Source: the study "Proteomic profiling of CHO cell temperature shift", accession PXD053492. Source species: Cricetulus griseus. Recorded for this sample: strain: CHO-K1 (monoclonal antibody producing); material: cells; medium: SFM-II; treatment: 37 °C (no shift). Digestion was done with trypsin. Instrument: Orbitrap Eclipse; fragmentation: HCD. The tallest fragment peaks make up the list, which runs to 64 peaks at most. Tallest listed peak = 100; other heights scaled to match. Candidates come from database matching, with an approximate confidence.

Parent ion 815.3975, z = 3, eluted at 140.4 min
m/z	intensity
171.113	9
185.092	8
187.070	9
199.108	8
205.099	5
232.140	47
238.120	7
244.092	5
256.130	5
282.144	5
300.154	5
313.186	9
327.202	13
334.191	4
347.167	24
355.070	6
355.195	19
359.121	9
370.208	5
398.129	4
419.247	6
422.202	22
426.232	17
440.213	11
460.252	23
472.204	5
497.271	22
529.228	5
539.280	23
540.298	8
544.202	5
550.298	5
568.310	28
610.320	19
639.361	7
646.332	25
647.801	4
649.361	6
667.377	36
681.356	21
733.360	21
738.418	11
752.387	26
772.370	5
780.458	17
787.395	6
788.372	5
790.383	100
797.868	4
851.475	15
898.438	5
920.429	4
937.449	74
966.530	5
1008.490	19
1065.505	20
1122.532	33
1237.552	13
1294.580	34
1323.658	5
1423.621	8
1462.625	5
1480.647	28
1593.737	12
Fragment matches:
232.140: y(2) +GR
347.167: y(3) +D
460.252: y(4) +L
646.332: y(5) +W
733.360: y(6) +S
790.383: y(7) +G
937.449: y(8) +F
1008.490: y(9) +A
1065.505: y(10) +G
1122.532: y(11) +G
1237.552: y(12) +D
1294.580: y(13) +G
647.801: y(13)^2
1423.621: y(14) +E
1480.647: y(15) +G
1593.737: y(16) +L
185.092: b(2) +[Acetyl]-AA
282.144: b(3) +P
440.213: b(5) +TG
539.280: b(6) +V
610.320: b(7) +A
681.356: b(8) +A
752.387: b(9) +A
772.370: y(7)-H2O
920.429: y(8)-NH3
1462.625: y(15)-H2O
788.372: y(16)-H2O^2
422.202: b(5)-H2O
171.113: VA internal
187.070: GE internal
199.108: PT internal
205.099: FG internal
238.120: PTG-H2O internal
244.092: GEG internal
256.130: PTG internal
300.154: LGE internal
313.186: VAAA internal
355.195: PTGV internal
359.121: GEGD internal
426.232: PTGVA internal
497.271: PTGVAA internal
Candidates, best first:
- [Acetyl]-AAPTGVAAAVLGEGDGGAFGSWLDGR, 0.99
Modified residues: acetylation on the N-terminus; Formula: C107H162N30O36; Calculated monoisotopic mass: 2443.1768 Da; Share of listed intensity explained: 79%; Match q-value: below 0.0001; Observed mass: 2443.171 Da